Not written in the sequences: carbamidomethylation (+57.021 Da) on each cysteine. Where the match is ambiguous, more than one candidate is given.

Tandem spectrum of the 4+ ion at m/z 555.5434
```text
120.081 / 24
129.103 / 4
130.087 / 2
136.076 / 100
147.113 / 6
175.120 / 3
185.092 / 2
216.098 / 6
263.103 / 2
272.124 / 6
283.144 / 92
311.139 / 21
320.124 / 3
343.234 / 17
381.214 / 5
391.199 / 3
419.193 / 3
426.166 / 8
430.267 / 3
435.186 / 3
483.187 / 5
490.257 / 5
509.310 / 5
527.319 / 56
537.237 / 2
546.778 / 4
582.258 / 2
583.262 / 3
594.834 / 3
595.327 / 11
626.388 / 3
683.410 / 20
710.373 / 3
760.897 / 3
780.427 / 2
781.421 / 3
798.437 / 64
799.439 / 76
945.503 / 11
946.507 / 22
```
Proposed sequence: TNLGVDVTTEPLPHAN[Deamidated]RLDR
Confidence: likely
Neutral mass: 2218.144 Da
Fragment ions: 175.120 y1 | 216.098 b2 | 490.257 y8^2 | 595.327 y10^2 | 710.373 y12^2 | 760.897 y13^2

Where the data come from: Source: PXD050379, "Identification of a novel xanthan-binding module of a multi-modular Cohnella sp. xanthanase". The sample was taken from Cohnella sp. Sample details: strain: 56 VKM B-36720; genome: JAZDQE000000000; material: culture supernatant (secretome); extract: in-gel tryptic digest. Cleavage enzyme: trypsin. The peptide ions were fragmented by HCD; the mass spectrometer was Q Exactive HF.